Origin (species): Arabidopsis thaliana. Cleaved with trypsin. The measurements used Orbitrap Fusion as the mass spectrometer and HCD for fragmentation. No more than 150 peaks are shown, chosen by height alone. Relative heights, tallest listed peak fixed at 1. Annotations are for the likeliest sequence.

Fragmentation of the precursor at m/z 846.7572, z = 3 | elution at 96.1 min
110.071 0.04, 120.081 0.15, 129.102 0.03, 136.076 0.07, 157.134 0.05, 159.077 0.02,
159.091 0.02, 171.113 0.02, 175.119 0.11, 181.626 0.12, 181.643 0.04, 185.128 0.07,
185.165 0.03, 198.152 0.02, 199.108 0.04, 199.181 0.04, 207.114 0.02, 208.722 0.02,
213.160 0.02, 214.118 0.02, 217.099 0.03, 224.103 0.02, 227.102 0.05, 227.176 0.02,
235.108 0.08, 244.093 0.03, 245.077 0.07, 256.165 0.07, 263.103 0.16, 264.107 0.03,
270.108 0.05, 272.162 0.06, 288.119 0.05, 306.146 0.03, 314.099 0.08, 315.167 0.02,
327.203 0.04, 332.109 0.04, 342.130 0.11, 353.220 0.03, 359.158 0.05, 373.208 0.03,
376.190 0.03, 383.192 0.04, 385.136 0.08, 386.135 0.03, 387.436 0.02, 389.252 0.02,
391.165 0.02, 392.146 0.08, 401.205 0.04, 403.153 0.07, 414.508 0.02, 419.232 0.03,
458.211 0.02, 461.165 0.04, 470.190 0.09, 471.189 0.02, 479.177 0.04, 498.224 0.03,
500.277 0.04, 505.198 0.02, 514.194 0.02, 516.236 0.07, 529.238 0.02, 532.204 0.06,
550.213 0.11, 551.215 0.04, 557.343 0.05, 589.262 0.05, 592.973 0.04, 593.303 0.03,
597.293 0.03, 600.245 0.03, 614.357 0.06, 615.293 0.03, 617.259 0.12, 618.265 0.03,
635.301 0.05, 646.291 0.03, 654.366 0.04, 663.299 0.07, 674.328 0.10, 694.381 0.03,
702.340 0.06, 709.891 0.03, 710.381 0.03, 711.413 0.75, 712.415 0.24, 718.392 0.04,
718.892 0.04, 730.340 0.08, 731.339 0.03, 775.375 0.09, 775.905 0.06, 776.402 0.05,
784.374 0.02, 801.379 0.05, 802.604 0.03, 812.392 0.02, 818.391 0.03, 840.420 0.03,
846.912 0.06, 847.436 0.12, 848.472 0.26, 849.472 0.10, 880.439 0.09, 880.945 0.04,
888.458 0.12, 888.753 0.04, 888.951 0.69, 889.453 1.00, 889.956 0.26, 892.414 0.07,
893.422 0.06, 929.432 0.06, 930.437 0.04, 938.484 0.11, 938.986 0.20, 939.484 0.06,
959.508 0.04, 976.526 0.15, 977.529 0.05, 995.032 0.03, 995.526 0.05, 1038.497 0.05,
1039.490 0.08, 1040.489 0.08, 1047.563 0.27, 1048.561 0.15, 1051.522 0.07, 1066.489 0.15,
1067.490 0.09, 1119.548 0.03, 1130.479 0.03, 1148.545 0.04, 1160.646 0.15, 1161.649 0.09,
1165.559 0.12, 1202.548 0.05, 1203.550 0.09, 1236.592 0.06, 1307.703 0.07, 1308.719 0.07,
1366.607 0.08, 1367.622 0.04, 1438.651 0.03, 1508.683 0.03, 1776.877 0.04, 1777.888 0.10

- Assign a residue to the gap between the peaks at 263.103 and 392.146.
  For a gap of 129.043, the match is glutamate (E), with residue mass 129.043.

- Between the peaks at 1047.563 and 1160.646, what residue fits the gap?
  A gap of 113.083 fits leucine or isoleucine (L/I), residue mass 113.084.

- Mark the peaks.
  * 175.119 = y1
* 389.252 = y3
* 557.343 = y5
* 614.357 = y6
* 711.413 = y7
* 848.472 = y8
* 976.526 = y9
* 1047.563 = y10
* 1160.646 = y11
* 1307.703 = y12
* 654.366 = y12++
* 718.392 = y13++
* 775.905 = y14++
* 840.420 = y15++
* 1776.877 = y16
* 888.951 = y16++
* 938.484 = y17++
* 995.032 = y18++
* 263.103 = b2
* 392.146 = b3
* 479.177 = b4
* 550.213 = b5
* 663.299 = b6
* 694.381 = y7-NH3
* 959.508 = y9-NH3
* 709.891 = y13-NH3++
* 880.439 = y16-NH3++
* 461.165 = b4-H2O
* 532.204 = b5-H2O
* 1066.489 = b20-H2O++
* 235.108 = a2
* 635.301 = a6
* 157.134 = int AL-CO
* 159.077 = int SA
* 185.128 = int AL
* 185.165 = int LV-CO
* 199.108 = int PE-CO
* 213.160 = int LV
* 227.102 = int PE
* 244.093 = int DQ
* 245.077 = int DE
* 270.108 = int ESA-H2O
* 272.162 = int SAL
* 288.119 = int ESA
* 314.099 = int DES-H2O
* 332.109 = int DES
* 342.130 = int PED
* 401.205 = int ESAL
* 470.190 = int PEDQ
* 617.259 = int PEDQF
* 730.340 = int PEDQFL
* 110.071 = immonium H
* 120.081 = immonium F
* 264.107 = b2 iso1
* 471.189 = int PEDQ iso1
* 551.215 = b5 iso1
* 618.265 = int PEDQF iso1
* 712.415 = y7 iso1
* 718.892 = y13++ iso1
* 731.339 = int PEDQFL iso1
* 776.402 = y14++ iso1
* 849.472 = y8 iso1
* 880.945 = y16-NH3++ iso1
* 889.453 = y16++ iso1
* 889.956 = y16++ iso2
* 938.986 = y17++ iso1
* 939.484 = y17++ iso2
* 977.529 = y9 iso1
* 995.526 = y18++ iso1
* 1048.561 = y10 iso1
* 1161.649 = y11 iso1

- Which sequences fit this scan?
  #1 FDESALVPEDQFLAQHPGPATIR	confident

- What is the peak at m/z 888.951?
  The ion y16++ gives the peak at m/z 888.951; it corresponds to the last 16 residues (PEDQFLAQHPGPATIR), charge 2+.

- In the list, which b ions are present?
  b2, b3, b4, b5 and b6.

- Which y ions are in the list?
  y1, y3, y5, y6, y7, y8, y9, y10, y11, y12, y13, y14, y15, y16, y17 and y18.